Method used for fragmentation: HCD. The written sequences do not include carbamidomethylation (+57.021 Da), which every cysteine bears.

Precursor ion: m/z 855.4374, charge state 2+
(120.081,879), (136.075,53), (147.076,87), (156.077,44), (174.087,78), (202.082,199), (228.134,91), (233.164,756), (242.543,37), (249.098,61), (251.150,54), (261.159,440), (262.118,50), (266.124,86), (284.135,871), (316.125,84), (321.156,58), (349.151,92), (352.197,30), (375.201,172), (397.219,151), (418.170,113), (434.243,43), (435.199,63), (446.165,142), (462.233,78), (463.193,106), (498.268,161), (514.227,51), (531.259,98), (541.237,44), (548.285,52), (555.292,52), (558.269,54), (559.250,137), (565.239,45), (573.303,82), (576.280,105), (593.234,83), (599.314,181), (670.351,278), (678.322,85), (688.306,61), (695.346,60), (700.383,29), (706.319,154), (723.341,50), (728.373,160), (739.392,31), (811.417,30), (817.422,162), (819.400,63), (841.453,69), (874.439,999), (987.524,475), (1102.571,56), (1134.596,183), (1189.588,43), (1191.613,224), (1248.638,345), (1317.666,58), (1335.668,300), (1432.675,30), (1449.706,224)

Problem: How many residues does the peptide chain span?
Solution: It contains 16 residues.

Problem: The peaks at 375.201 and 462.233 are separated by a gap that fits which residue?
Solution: The spacing of 87.032 matches serine (S), whose residue mass is 87.032.

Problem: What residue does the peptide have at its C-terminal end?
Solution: It is glutamine (Q).

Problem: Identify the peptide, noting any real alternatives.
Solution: FLNSGGFIGFATTIHQ
Confidence: 0.99

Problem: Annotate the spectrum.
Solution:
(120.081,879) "immonium F", (136.075,53) "?", (147.076,87) "y(1)", (156.077,44) "?", (174.087,78) "internal NS-CO", (202.082,199) "internal NS", (228.134,91) "internal LN", (233.164,756) "a(2)", (242.543,37) "?", (249.098,61) "?", (251.150,54) "internal IH", (261.159,440) "b(2)", (262.118,50) "internal GGF", (266.124,86) "y(2)-H2O", (284.135,871) "y(2)", (316.125,84) "internal NSGG", (321.156,58) "?", (349.151,92) "internal SGGF", (352.197,30) "internal TIH", (375.201,172) "b(3)", (397.219,151) "y(3)", (418.170,113) "?", (434.243,43) "a(4)", (435.199,63) "?", (446.165,142) "?", (462.233,78) "b(4)", (463.193,106) "?", (498.268,161) "y(4)", (514.227,51) "?", (531.259,98) "?", (541.237,44) "?", (548.285,52) "a(6)", (555.292,52) "?", (558.269,54) "b(6)-H2O", (559.250,137) "b(6)-NH3", (565.239,45) "?", (573.303,82) "?", (576.280,105) "b(6)", (593.234,83) "?", (599.314,181) "y(5)", (670.351,278) "y(6)", (678.322,85) "?", (688.306,61) "?", (695.346,60) "a(7)", (700.383,29) "?", (706.319,154) "b(7)-NH3", (723.341,50) "b(7)", (728.373,160) "?", (739.392,31) "?", (811.417,30) "?", (817.422,162) "y(7)", (819.400,63) "b(8)-NH3", (841.453,69) "?", (874.439,999) "y(8)", (987.524,475) "y(9)", (1102.571,56) "?", (1134.596,183) "y(10)", (1189.588,43) "?", (1191.613,224) "y(11)", (1248.638,345) "y(12)", (1317.666,58) "y(13)-H2O", (1335.668,300) "y(13)", (1432.675,30) "y(14)-NH3", (1449.706,224) "y(14)"

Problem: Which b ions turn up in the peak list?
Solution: b2, b3, b4, b6 and b7.

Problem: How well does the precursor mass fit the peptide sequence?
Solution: Calc. m/z 855.4359, error +1.7 ppm.